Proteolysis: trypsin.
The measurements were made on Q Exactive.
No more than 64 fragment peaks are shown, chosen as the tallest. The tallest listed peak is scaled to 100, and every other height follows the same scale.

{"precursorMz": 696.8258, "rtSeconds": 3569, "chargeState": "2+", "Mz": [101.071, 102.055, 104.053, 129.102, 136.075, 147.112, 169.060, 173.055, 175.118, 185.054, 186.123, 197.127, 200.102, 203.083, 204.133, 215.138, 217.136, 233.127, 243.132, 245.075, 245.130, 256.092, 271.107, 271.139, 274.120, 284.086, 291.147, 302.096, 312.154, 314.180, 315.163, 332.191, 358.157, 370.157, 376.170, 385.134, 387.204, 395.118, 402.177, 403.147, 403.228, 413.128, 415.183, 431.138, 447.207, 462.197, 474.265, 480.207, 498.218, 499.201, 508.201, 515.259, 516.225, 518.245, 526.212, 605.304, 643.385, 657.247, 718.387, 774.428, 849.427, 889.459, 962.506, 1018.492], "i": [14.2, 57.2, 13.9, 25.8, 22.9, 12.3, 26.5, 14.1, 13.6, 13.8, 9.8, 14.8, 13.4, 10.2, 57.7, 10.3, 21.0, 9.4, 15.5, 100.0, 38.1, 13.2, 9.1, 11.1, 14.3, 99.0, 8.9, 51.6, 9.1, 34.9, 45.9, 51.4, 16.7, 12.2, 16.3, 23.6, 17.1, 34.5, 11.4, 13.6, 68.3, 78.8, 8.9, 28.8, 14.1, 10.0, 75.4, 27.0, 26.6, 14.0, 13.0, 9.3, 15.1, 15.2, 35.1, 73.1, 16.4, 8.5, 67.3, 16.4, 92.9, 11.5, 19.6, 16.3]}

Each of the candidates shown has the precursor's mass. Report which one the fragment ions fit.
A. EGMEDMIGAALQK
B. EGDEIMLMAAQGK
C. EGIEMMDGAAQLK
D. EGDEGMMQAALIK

Answer: B
Per candidate, the matched b and y ions number 1 for A, 11 for B, 1 for C and 4 for D.

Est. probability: 99%
Fragment matches: 245.075: DE internal, 284.086: b3-H2O, 849.427: y8, 413.128: b4-H2O, 474.265: y5, 605.304: y6, 403.228: y4, 718.387: y7, 204.133: y2, 102.055: a1, 302.096: b3, 332.191: y3, 315.163: y3-NH3, 245.130: IM internal, 526.212: b5-H2O, 314.180: y3-H2O, 431.138: b4, 169.060: b2-H2O, 129.102: y1-H2O, 217.136: IM-CO internal, 962.506: y9, 387.204: LMAA internal, 358.157: DEI internal, 376.170: MLM internal, 243.132: EI internal, 274.120: MAA internal, 101.071: imm Q, 173.055: GD internal, 447.207: MLMA internal, 104.053: imm M, 403.147: a4, 200.102: AQ internal, 147.112: y1, 402.177: MAAQ internal, 271.139: AAQ internal, 215.138: EI-CO internal, 203.083: MA internal, 186.123: y2-H2O, 415.183: GDEI internal, 657.247: b6-H2O